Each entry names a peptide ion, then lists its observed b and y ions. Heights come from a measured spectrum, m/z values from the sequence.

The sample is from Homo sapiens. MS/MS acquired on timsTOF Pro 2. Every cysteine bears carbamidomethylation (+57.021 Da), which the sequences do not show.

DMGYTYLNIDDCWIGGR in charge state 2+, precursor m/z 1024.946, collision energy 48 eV
568.207 100% = b5
304.096 69% = b3
1205.537 62% = y10
844.355 57% = b7
978.410 50% = y8
863.383 49% = y7
1091.494 40% = y9
1318.621 40% = y11
289.162 33% = y3

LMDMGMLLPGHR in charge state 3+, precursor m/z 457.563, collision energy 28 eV
466.252 100% = y4
360.159 60% = b3
312.178 47% = y2
369.199 46% = y3
692.420 33% = y6
679.261 30% = b6
579.336 29% = y5
548.221 27% = b5
880.482 21% = y8
823.461 4% = y7

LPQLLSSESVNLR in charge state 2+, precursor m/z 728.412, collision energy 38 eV
1168.621 100% = b11
452.287 79% = b4
1004.537 66% = y9
339.203 61% = b3
717.389 50% = y6
804.421 50% = y7
891.453 40% = y8
652.403 37% = b6
1245.680 24% = y11
1117.621 17% = y10

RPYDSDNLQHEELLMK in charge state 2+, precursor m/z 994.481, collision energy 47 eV
532.251 100% = b4
848.353 93% = b7
504.321 85% = y4
1089.496 75% = b9
1226.555 65% = b10
961.437 42% = b8
734.310 10% = b6

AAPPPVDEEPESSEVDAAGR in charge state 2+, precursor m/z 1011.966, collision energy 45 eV
906.420 100% = b9
717.353 73% = y7
489.242 66% = y5
1246.555 44% = y12
1117.512 41% = y11

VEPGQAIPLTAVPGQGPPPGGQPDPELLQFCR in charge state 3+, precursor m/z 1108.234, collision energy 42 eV
1123.555 100% = y21^2
695.372 98% = b7
1314.666 93% = y25^2
582.288 92% = b6
855.917 82% = y15^2
610.277 77% = y4
1006.557 69% = b10
1074.021 61% = y20^2
1159.073 49% = y22^2
482.218 42% = y3
1176.662 40% = b12

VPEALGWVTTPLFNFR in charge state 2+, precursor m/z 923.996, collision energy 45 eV
793.436 100% = y6
397.208 68% = b4
322.187 53% = y2
1094.599 48% = y9
995.531 45% = y8
852.461 39% = b8
1054.557 32% = b10
510.292 31% = b5
753.393 24% = b7
1280.679 24% = y10
567.314 23% = b6
326.171 23% = b3
894.483 22% = y7
953.509 20% = b9
436.230 18% = y3
583.299 15% = y4
1337.700 14% = y11

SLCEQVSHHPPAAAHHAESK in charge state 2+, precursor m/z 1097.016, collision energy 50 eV
361.154 100% = b3
1115.559 91% = y11
717.324 82% = b6
804.356 77% = b7
1078.474 77% = b9
434.225 62% = y4
1252.618 54% = y12
941.415 53% = b8
571.283 52% = y5

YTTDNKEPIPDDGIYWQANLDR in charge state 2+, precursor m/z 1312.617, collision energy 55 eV
595.236 100% = b5
1062.510 55% = b9
723.331 48% = b6
949.426 45% = b8
852.373 32% = b7

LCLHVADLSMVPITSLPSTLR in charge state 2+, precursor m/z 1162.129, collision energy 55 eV
922.482 100% = b8
1084.636 86% = y10
573.336 68% = y5
1239.622 62% = b11
809.397 49% = b7

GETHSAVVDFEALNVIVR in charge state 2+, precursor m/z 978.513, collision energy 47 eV
682.315 100% = b7
1172.522 74% = b11
583.247 74% = b6
896.411 70% = b9
913.547 60% = y8
781.384 59% = b8
784.504 56% = y7
1175.642 56% = y10
425.178 41% = b4
600.383 40% = y5
486.340 34% = y4
387.271 27% = y3
1274.710 23% = y11

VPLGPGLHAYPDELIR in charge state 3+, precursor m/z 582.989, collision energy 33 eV
367.234 100% = b4
719.378 82% = y13^2
775.920 75% = y14^2
530.330 64% = y4
690.867 64% = y12^2
824.446 55% = y15^2
742.409 49% = y6
905.473 42% = y7
310.213 42% = b3
1113.569 32% = y9
645.357 24% = y5
976.510 18% = y8

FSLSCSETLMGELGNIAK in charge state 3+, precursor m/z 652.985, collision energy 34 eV
801.446 100% = y8
502.298 94% = y5
932.487 92% = y9
744.425 90% = y7
615.382 84% = y6
435.224 82% = b4
331.234 80% = y3
811.329 52% = b7
682.286 45% = b6
1342.565 41% = b12
445.277 34% = y4
1045.571 29% = y10
912.377 21% = b8
1025.461 16% = b9
595.254 13% = b5

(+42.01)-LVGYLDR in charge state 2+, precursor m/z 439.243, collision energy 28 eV
403.230 100% = y3
588.339 91% = b5
623.315 74% = y5
722.383 71% = y6
312.192 67% = b3
290.146 66% = y2
475.255 61% = b4
566.293 59% = y4
703.366 44% = b6